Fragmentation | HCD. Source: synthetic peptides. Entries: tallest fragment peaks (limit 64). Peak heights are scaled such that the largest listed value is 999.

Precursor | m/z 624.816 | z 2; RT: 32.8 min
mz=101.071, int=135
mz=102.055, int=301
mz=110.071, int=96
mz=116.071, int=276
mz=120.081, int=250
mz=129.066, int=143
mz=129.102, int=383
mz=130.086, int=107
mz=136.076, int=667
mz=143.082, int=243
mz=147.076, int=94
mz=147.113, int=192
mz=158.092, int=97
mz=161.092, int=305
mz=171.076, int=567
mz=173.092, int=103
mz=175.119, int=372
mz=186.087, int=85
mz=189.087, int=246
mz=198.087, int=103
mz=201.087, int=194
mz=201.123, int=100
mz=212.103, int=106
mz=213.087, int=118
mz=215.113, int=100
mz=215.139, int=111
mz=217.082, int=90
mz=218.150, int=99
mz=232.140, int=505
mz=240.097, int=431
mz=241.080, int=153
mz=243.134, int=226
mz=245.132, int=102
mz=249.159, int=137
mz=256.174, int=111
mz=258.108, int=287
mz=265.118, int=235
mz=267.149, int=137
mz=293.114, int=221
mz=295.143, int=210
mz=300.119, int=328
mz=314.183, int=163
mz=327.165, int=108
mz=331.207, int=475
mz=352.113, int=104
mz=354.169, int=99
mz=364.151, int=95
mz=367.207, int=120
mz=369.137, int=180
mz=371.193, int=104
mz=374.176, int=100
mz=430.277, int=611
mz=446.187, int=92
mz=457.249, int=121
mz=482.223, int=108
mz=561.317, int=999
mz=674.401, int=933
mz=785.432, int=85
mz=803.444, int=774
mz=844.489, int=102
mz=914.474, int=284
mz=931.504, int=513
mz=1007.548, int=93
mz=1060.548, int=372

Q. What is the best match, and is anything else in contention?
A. STEQELMVVGR (confident, 99%)

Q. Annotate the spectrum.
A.
- 175.119: y1
- 232.140: y2
- 331.207: y3
- 430.277: y4
- 561.317: y5
- 674.401: y6
- 803.444: y7
- 931.504: y8
- 1060.548: y9
- 189.087: b2
- 446.187: b4
- 158.092: y1-17
- 215.113: y2-17
- 314.183: y3-17
- 785.432: y7-18
- 914.474: y8-17
- 457.249: y8-18^2+
- 171.076: b2-18
- 300.119: b3-18
- 161.092: a2
- 215.139: int(EL-28)
- 240.097: int(EQ-18)
- 243.134: int(EL)
- 245.132: int(LM)
- 258.108: int(EQ)
- 371.193: int(QEL)
- 374.176: int(ELM)
- 101.071: Imm-Q
- 102.055: Imm-E